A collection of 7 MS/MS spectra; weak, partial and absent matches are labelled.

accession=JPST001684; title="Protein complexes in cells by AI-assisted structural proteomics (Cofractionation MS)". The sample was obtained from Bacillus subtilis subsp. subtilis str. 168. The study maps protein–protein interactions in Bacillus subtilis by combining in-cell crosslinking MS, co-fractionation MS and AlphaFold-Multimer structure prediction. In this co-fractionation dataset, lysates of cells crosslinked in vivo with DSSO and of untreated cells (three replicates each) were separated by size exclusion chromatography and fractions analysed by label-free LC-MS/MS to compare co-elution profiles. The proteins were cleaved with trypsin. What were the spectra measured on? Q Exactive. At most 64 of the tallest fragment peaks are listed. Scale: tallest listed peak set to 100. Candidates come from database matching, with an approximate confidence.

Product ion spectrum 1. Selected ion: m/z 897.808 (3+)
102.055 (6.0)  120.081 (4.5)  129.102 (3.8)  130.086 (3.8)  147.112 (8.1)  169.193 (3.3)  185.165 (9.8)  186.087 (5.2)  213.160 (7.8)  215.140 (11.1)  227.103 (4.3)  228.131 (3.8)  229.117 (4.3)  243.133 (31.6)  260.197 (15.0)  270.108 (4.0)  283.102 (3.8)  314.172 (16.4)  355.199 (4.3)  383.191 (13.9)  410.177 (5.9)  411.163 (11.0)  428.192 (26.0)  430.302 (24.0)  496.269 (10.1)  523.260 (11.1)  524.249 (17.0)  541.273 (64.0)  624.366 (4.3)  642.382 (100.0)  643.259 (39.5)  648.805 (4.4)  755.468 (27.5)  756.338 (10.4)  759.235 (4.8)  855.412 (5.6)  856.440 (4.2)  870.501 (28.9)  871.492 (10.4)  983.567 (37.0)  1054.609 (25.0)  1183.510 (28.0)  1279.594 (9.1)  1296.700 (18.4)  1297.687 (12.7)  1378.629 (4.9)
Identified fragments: y1+ +K 147.112, y2+ +L 260.197, y4+ +GL 430.302, y6+ +PD 642.382, y7+ +I 755.468, y8+ +D 870.501, y9+ +I 983.567, y10+ +A 1054.609, b4+ 428.192, b5+ +I 541.273, b11+ 1183.510, y1-H2O+ 129.102, y1-NH3+ 130.086, y6-H2O+ 624.366, b3-NH3+ 283.102, b4-H2O+ 410.177, b4-NH3+ 411.163, b5-H2O+ 523.260, b5-NH3+ 524.249, b12-NH3+ 1279.594, b13-NH3+ 1378.629, internal LV-CO 185.165, internal GQ 186.087, internal LV 213.160, internal IE-CO 215.140, internal PE 227.103, internal DL 229.117, internal IE 243.133, internal PDG 270.108, internal IEA 314.172, internal IPDG 383.191, internal PETAED 643.259, immonium E 102.055
Putative peptide: QNGQIPETAEDLVIEAIDIPDGLLK [tentative]; else QNGQIPETAEDLVIEAIDLPDGLLK [tentative]
These differ only by I and L, which have the same mass.
Neutral mass: 2690.402 Da

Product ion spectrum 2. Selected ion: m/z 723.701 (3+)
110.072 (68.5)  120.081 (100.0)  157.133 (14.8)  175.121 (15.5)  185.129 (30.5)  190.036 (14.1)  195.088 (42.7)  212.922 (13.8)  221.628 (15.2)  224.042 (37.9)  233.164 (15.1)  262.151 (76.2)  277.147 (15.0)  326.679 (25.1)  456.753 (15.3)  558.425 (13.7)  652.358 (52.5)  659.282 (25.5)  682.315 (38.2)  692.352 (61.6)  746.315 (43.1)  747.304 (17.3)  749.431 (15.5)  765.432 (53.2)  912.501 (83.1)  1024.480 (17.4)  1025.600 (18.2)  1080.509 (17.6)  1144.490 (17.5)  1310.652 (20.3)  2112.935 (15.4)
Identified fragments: y1+ +R 175.121, y5+ 659.282, y6+ +S 746.315, y10+ 1144.490, b5++ 277.147, b6+ +V 652.358, b6++ 326.679, b7+ +I 765.432, b8+ +F 912.501, b8++ 456.753, b9+ +I 1025.600, y6-CH4SO+ 682.315, y10-CH4SO+ 1080.509, immonium F 120.081
Putative peptide: RGNPQVIFIGNNISSSYM(ox)R [good]
Theoretical neutral mass: 2168.0797 Da
Backbone bonds with an ion: 8 of 18
Neutral mass: 2168.081 Da
Residues the ladder does not order: R1-Q5, G10-I13, S15-M18

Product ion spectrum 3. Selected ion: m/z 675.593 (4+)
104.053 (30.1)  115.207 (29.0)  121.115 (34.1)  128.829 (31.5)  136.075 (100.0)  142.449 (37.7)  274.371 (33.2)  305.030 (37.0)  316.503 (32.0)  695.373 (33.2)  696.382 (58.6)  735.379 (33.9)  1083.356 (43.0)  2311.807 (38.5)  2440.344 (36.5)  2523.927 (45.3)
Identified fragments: y6+ 735.379, immonium M 104.053, immonium Y 136.075
Putative peptide: AQAGLFLAMQYPSEISGVTNADFLR [tentative]
Neutral mass: 2698.343 Da

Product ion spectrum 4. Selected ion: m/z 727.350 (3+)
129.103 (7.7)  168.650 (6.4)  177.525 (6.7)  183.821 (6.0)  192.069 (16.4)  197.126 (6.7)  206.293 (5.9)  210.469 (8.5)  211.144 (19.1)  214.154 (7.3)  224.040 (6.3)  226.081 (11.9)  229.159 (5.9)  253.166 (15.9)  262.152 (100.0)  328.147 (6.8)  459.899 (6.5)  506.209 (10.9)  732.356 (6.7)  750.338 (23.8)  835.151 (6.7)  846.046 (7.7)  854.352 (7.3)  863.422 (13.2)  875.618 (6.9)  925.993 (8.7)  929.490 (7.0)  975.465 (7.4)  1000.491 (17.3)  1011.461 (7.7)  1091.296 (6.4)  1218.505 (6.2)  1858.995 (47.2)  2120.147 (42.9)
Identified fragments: y4+ 506.209, y8+ 975.465, b7+ 750.338, b8+ +L 863.422, y1-H2O+ 129.103
Putative peptide: HPETGEVLVNENELIDEDK [tentative]
Neutral mass: 2179.028 Da

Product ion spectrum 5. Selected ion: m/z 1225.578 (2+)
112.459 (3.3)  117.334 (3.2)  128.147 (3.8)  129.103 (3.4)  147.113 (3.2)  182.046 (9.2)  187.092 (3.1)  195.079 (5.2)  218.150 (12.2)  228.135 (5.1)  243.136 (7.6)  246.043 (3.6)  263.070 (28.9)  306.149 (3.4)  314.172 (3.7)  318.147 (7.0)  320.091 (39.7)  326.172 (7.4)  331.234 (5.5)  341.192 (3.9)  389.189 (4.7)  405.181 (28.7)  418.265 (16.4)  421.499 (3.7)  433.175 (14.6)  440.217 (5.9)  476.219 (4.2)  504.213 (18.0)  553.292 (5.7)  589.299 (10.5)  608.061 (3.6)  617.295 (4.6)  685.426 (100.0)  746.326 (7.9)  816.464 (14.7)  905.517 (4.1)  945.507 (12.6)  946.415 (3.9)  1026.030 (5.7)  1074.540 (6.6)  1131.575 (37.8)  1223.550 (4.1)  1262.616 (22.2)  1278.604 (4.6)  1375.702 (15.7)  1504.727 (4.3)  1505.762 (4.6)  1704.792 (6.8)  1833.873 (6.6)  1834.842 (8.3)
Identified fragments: y1+ +K 147.113, y2+ +A 218.150, y3+ +L 331.234, y4+ +S 418.265, y7+ +PGL 685.426, y8+ +M 816.464, y9+ +E 945.507, y10+ +E 1074.540, y11+ +G 1131.575, y12+ +M 1262.616, y13+ +L 1375.702, y14+ +E 1504.727, y16+ +EA 1704.792, y17+ +E 1833.873, b2+ +DM(ox) 263.070, b3+ +G 320.091, b4+ +I 433.175, b5+ +A 504.213, b6+ +L 617.295, b7+ +E 746.326, b9+ +EA 946.415, y1-H2O+ 129.103, b5-CH4SO+ 440.217, a4+ 405.181, a5+ 476.219, a6+ 589.299, internal LE 243.136, internal ALE 314.172, internal M(ox)GI 318.147
Putative peptide: DM(ox)GIALEEAELMGEEMPGLSLAK [firm]
Theoretical neutral mass: 2449.1427 Da
Backbone bonds with an ion: 18 of 22
Neutral mass: 2449.141 Da
Residues the ladder does not order: D1-M2, E8-A9, P17-L19

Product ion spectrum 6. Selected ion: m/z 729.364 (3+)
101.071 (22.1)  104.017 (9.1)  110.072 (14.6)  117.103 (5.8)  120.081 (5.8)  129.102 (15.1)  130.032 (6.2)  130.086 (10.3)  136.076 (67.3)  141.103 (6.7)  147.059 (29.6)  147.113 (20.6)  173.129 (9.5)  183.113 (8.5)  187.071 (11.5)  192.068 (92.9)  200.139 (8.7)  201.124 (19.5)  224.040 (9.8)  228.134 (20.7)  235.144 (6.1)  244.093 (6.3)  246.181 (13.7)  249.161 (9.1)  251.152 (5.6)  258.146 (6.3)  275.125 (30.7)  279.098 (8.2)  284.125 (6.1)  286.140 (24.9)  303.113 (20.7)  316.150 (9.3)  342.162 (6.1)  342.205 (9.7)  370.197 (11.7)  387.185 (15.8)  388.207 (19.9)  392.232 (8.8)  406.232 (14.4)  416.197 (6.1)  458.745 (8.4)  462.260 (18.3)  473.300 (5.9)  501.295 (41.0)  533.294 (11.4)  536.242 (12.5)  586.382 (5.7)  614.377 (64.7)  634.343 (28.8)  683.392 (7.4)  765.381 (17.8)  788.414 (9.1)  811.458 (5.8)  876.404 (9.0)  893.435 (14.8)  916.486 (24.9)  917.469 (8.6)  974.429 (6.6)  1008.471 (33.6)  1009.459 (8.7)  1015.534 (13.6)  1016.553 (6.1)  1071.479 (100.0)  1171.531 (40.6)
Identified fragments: y1+ +K 147.113, y2+ +V 246.181, y4+ +SE 462.260, y5+ +A 533.294, y6+ +T 634.343, y7+ +M 765.381, y8+ +Q 893.435, y9+ +D 1008.471, y10+ +Y 1171.531, b2+ +HH 275.125, b3+ +L 388.207, b4+ +I 501.295, b4++ 251.152, b5+ +I 614.377, b6+ +C[+71.0371] 788.414, b7+ +Q 916.486, b7++ 458.745, y1-H2O+ 129.102, y1-NH3+ 130.086, y5-H2O++ 258.146, y8-NH3+ 876.404, b3-H2O+ 370.197, a4+ 473.300, a5+ 586.382, internal QV-CO 200.139, internal QV 228.134, internal DQ 244.093, internal YD 279.098, internal C[+71.0371]Q 303.113, internal SEV 316.150, internal ASEV 387.185, internal IC[+71.0371]Q 416.197, immonium Q 101.071, immonium H 110.072, immonium Y 136.076
Putative peptide: HHLIIC[+71.0371]QVYDQMTASEVK [good]
Neutral mass: 2185.070 Da

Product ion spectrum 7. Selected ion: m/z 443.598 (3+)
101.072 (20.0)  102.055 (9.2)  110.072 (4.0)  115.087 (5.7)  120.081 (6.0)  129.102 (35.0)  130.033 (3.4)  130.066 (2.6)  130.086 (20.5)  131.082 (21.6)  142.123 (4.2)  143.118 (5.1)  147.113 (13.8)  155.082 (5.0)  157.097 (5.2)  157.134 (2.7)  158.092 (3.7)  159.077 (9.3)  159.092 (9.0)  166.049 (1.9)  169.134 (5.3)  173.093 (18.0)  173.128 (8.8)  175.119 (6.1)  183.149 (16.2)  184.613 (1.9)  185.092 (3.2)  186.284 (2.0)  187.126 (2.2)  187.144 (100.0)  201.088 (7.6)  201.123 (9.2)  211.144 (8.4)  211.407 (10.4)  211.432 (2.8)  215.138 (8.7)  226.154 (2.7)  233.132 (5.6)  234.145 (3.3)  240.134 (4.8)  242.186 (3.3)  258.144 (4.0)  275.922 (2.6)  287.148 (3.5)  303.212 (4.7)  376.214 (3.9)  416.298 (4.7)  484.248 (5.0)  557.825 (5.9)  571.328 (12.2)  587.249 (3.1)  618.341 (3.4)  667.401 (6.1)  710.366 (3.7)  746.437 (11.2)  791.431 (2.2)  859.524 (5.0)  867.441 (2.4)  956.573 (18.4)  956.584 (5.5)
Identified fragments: y1+ +K 147.113, y3+ +TQ 376.214, y5+ +LE 618.341, y6+ +K 746.437, y7+ +L 859.524, y8+ +P 956.573, y10++ +SA 557.825, b2+ +TI 215.138, y1-H2O+ 129.102, y1-NH3+ 130.086, y2-NH3+ 258.144, a2+ 187.144, immonium Q 101.072, immonium E 102.055
Putative peptide: TISAPLKLETQK [firm]
Theoretical neutral mass: 1327.7711 Da
Backbone bonds with an ion: 7 of 11
Neutral mass: 1327.772 Da
Residues the ladder does not order: T1-I2, S3-A4, L8-E9, T10-Q11